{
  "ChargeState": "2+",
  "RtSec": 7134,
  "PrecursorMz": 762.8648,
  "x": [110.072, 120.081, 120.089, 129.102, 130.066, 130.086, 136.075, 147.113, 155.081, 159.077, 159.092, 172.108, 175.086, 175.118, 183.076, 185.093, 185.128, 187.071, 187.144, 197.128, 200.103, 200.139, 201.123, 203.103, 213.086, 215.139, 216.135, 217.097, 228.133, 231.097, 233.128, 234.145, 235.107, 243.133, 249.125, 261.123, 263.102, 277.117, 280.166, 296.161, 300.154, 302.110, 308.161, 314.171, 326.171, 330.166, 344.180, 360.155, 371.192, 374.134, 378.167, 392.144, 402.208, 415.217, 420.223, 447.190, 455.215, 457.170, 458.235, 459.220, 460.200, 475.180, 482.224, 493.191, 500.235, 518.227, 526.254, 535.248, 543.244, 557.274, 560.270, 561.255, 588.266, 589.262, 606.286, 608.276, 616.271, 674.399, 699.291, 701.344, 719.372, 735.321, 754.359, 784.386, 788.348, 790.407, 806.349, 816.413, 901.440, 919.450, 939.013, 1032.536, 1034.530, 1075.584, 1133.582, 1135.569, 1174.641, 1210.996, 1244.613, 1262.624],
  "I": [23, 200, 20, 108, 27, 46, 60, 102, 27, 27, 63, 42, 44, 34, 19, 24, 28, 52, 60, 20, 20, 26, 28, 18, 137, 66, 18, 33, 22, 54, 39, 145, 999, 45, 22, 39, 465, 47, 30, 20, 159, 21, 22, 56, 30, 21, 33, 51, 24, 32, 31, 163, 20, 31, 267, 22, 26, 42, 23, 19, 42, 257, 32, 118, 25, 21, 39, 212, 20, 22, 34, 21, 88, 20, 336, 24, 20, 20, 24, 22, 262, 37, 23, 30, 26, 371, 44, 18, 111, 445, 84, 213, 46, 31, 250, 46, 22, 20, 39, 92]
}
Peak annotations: 120.081 is immonium F | 129.102 is y1-H2O+ | 130.086 is y1-NH3+ | 147.113 is y1+ | 159.077 is internal AD-CO | 159.092 is immonium W | 185.128 is internal AL | 187.071 is internal AD | 187.144 is internal TL-CO | 197.128 is internal TL-H2O | 203.103 is internal ET-CO | 213.086 is internal ET-H2O | 215.139 is internal TL | 216.135 is y2-H2O+ | 231.097 is internal ET | 234.145 is y2+ | 235.107 is a2+ | 243.133 is internal LE | 249.125 is internal FE-CO | 263.102 is b2+ | 277.117 is internal FE | 296.161 is internal LEA-H2O | 300.154 is internal LAD | 302.110 is internal DW | 314.171 is internal LEA | 326.171 is internal ETL-H2O | 344.180 is internal ETL | 360.155 is internal FET-H2O | 371.192 is internal ALAD | 374.134 is b3-H2O+ | 378.167 is internal FET | 392.144 is b3+ | 402.208 is y3-H2O+ | 415.217 is internal TLEA | 420.223 is y3+ | 475.180 is b4-H2O+ | 493.191 is b4+ | 518.227 is y4-NH3+ | 535.248 is y4+ | 588.266 is b5-H2O+ | 589.262 is y5-NH3+ | 719.372 is y6+ | 735.321 is b6+ | 754.359 is parent-NH3++ | 788.348 is b7-H2O+ | 790.407 is y7+ | 806.349 is b7+ | 901.440 is b8-H2O+ | 919.450 is b8+ | 1032.536 is y9+ | 1133.582 is y10+ | 1244.613 is y11-H2O+ | 1262.624 is y11+
Top hit: DFETLEALADWSK
Estimated confidence: confident
Next best: nothing close
Monoisotopic mass: 1523.7144 Da | Matched intensity: 79% | Bond coverage: 10 of 12 | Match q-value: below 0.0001 | Protein: Glycosyltransferase (BATR1942_14760, A0ABM5M178) | Position in protein: 350-362 | Species: Bacillus atrophaeus

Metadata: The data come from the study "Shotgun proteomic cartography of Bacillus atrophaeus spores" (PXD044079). Derived from Bacillus atrophaeus ATCC 9372. Experimental condition: strain: ATCC 9372; material: spores; extract: SDS-PAGE single band, trypsin digest. The digesting enzyme was trypsin. Source instrument: Q Exactive HF.